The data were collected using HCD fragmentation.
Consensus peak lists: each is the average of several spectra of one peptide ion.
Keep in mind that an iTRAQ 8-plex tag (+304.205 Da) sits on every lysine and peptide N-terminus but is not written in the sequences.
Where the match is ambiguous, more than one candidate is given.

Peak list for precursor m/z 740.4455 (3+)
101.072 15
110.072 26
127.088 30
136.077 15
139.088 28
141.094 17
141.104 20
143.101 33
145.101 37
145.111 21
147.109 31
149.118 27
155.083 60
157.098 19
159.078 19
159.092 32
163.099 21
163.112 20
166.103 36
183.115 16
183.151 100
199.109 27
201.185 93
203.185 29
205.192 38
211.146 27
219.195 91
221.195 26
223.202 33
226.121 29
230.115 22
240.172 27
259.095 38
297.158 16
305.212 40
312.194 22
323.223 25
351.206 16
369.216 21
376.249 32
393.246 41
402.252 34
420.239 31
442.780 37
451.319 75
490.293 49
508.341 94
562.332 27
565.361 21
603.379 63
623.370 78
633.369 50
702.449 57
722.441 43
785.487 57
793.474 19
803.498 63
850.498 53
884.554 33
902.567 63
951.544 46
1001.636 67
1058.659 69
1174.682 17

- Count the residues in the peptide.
  Residue count: 17.

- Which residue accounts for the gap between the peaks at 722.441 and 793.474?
  Difference 71.033, in line with alanine (A) (residue mass 71.037).

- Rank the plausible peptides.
  1) GQLVTVVGPITGAVDGK (99%)

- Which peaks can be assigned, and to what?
  imm Q 101.07, int(TGA) 230.12, tag ion 305.21, int(PIT) 312.19, int(GPIT) 369.22, y1 451.32, b2 490.29, y2 508.34, b3 603.38, y3 623.37, b4 702.45, y4 722.44, b5-H2O 785.49, y5 793.47, b5 803.50, y6 850.50, b6-H2O 884.55, b6 902.57, y7 951.54, b7 1001.64, b8 1058.66

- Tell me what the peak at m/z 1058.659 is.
  m/z 1058.659 is identified as b8, representing the first 8 residues (GQLVTVVG), charge 1+.

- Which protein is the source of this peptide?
  Uncharacterized lipoprotein YeaY (yeaY, P0AA91), residues 112 to 128.